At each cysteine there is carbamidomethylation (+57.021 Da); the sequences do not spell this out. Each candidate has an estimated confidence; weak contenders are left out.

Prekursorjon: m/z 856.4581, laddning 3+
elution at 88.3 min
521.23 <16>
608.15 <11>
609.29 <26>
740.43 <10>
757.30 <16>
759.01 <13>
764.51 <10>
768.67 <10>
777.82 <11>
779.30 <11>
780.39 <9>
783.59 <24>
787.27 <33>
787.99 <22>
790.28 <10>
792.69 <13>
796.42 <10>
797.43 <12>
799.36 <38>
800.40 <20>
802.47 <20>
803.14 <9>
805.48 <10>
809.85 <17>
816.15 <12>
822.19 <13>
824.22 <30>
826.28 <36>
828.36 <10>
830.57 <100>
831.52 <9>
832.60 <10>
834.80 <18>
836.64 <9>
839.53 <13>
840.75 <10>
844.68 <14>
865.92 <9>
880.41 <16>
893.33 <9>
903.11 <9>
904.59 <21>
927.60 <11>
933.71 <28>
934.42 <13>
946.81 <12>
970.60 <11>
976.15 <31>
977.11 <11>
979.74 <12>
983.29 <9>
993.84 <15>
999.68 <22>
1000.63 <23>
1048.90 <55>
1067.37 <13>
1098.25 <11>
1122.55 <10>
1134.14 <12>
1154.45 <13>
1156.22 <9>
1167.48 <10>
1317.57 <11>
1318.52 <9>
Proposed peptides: {"TAEAVHFATLLYKELTAVPYMAK": "confident, 99%"}
Calculated mass: 2566.3505 Da
Order not shown by the fragments: T1-A2, E3-A4, H6-L10, L11-Y12, A17-K23
Explained peaks: {"779.30": "y7", "880.41": "y8", "1122.55": "y10", "1048.90": "y18 2+", "1098.25": "y19 2+", "799.36": "y21 3+", "521.23": "b10 2+", "1317.57": "b12", "787.99": "b14 2+", "844.68": "b15 2+", "609.29": "y5 or b6", "1318.52": "b12 13C"}

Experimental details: Cleavage enzyme: trypsin. The technique used to fragment the peptides was CID. Fragment m/z values are accurate only to about 0.5.